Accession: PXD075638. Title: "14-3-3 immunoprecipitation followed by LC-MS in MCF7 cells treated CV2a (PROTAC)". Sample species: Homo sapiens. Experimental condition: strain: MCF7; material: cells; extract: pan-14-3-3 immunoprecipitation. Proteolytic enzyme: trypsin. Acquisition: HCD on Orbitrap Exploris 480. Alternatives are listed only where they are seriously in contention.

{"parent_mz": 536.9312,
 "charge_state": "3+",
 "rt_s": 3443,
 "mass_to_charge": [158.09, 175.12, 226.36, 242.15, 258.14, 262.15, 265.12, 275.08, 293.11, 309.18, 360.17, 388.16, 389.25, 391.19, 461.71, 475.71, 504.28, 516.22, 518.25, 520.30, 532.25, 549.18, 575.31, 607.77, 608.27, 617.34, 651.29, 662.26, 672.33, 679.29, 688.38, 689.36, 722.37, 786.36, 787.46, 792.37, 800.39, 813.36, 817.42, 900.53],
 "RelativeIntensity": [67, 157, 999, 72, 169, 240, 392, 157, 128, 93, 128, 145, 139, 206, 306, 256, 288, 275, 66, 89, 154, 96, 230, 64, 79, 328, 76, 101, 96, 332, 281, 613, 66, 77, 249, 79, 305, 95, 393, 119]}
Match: C[+57.0215]GGIQYLQNAIESR
Match probability: 0.99
PTMs: carbamidomethylation on C1; Molecular formula: C67H109N21O23S; Precursor mass error: -0.5 ppm; Explained intensity: 48%; Species: Homo sapiens; Stretches of unproven order: C1-G3
Fragment ions: 158.09 y1-NH3 | 175.12 y1 | 242.15 int(IQ) | 262.15 y2 | 275.08 b3 | 360.17 a4 | 388.16 b4 | 391.19 y3 | 504.28 y4 | 516.22 b5 | 575.31 y5 | 651.29 a6 | 662.26 b6-NH3 | 672.33 y6-NH3 | 679.29 b6 | 689.36 y6 | 792.37 b7 | 800.39 y7-NH3 | 817.42 y7
Looks chimeric with: YEPERDEWHLVAPMLTR, charge 4, m/z 536.27; its peaks: 293.11 b2 | 389.25 y3 | 617.34 y5 | 688.38 y6 | 900.53 y8